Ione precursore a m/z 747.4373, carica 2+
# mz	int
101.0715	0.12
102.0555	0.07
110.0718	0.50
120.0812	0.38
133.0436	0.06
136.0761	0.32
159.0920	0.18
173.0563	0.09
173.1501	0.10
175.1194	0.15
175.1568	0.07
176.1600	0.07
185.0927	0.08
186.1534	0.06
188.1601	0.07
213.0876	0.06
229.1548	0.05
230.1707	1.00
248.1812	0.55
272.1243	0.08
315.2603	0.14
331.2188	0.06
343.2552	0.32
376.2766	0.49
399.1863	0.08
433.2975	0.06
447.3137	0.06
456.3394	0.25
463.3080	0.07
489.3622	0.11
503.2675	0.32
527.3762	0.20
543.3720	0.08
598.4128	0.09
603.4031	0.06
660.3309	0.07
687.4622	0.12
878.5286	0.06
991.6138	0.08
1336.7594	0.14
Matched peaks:
* 376.28 = y1 +K[+229.1629]
* 489.36 = y2 +L
* 603.40 = y3 +N
* 878.53 = y5 +FQ
* 991.61 = y6 +I
* 331.22 = b1 +[+229.1629]-T
* 503.27 = b3 +GD
* 101.07 = immonium Q
* 120.08 = immonium F
* 230.17 = intact tag
Plausible peptides:
- [+229.1629]-TGDIFQNLK[+229.1629] - good, 90%
Chemical formula: C62[13C]8H114N14[15N]2O19; Calculated mass: 1492.8655 Da; Matched intensity: 39%; Bond coverage: 6 of 8; From protein: V-rel avian reticuloendotheliosis viral oncogene homolog A (rela, A0A669AZX6); Protein positions: 302-310; Measured neutral mass: 1492.860 Da

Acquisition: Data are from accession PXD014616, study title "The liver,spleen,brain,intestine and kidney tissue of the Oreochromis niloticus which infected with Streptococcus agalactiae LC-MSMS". The sample was taken from Oreochromis niloticus niloticus. The enzyme used for digestion was trypsin. Fragment spectra were generated by HCD and measured on Q Exactive.